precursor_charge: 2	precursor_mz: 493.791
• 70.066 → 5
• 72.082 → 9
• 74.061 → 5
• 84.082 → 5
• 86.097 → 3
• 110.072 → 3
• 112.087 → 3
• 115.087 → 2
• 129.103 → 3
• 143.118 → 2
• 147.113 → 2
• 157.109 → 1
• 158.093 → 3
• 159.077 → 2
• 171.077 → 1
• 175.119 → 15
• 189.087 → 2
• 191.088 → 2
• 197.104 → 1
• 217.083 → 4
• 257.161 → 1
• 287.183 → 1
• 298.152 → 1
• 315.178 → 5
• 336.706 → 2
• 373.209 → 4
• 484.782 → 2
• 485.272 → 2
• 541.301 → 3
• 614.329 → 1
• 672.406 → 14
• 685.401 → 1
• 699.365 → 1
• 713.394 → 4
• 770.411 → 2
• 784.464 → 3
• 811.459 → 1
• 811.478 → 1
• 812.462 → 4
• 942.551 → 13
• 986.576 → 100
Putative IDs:
  TGRPTTVVR, probability 0.99
Calculated monoisotopic mass: 985.5669 Da; Protein: Ski2-like helicase (SRIMR7_04570, A0ABY3YTS5)
Peak identities: [(986.576, "precursor"), (175.119, "y1"), (672.406, "y6"), (72.082, "imm. V"), (70.066, "imm. P"), (315.178, "b3"), (74.061, "a1"), (713.394, "b7"), (812.462, "b8"), (158.093, "y1-NH3"), (112.087, "imm. R-NH3"), (784.464, "a8"), (484.782, "precursor-H2O^2"), (159.077, "b2"), (336.706, "y6^2"), (257.161, "y2-NH3"), (811.478, "y7-NH3"), (298.152, "b3-NH3"), (685.401, "a7"), (157.109, "y1-H2O"), (614.329, "b6"), (287.183, "a3")]

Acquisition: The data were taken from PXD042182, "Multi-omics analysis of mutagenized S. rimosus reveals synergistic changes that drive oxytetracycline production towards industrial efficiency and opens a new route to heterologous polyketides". Source species: Streptomyces rimosus subsp. rimosus. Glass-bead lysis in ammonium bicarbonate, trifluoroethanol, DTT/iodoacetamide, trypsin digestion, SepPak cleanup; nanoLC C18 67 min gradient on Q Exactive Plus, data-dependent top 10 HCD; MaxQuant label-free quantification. Recorded for this sample: material: cells. The protease used was trypsin. Fragments with a clear isotope pattern were recalculated as singly charged ions.